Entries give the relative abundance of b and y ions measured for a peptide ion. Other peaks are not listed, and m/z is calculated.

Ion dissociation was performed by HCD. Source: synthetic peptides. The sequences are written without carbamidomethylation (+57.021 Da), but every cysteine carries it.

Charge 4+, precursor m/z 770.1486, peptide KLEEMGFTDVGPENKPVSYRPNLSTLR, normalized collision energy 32
701.894=100 = y12++
964.521=36 = y17++
175.119=25 = y1+
936.010=20 = y16++
822.963=19 = y14++
1051.476=13 = b9+
765.941=12 = y13++
643.350=11 = y17+++
624.343=10 = y16+++
800.462=10 = y7+
1014.055=9 = y18++
688.333=8 = b6+
887.484=7 = y15++
603.833=7 = y10++
835.402=7 = b7+
631.312=6 = b5+
1071.569=6 = y19++
653.367=6 = y11++
371.229=5 = b3+
242.186=5 = b2+
1122.093=5 = y20++
676.373=5 = y18+++
703.410=5 = y6+
500.271=4 = b4+
1224.138=3 = y22++
748.397=3 = y20+++
1207.566=3 = b11+
1150.545=3 = b10+
560.317=2 = y9++
816.427=2 = y22+++
1195.627=2 = y21++
468.265=2 = y12+++
797.420=2 = y21+++
288.203=1 = y2+
316.160=1 = b5++
476.283=1 = y4+
389.251=1 = y3+
652.813=1 = b12++
559.271=1 = b15+++

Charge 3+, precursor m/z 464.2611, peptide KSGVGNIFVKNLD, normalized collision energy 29
543.289=100 = b6+
588.325=95 = y11++
588.335=95 = y5+
656.373=84 = b7+
489.267=62 = y4+
735.404=55 = y6+
134.045=43 = y1+
572.827=17 = b11++
429.246=13 = b5+
372.224=12 = b4+
368.205=11 = y6++
803.441=10 = b8+
629.369=10 = b12++
361.172=9 = y3+
247.129=7 = y2+
902.509=5 = b9+
294.671=5 = y5++
216.134=3 = b2+
272.148=2 = b6++

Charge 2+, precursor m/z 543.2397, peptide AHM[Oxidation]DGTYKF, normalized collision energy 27
792.298=100 = b7+
209.103=99 = b2+
877.376=80 = y7+
507.721=54 = y8++
294.181=41 = y2+
629.235=37 = b6+
166.086=19 = y1+
730.341=17 = y6+
356.139=15 = b3+
615.314=15 = y5+
460.700=14 = b8++
471.166=13 = b4+
920.393=12 = b8+
457.245=9 = y3+
528.187=6 = b5+
558.292=1 = y4+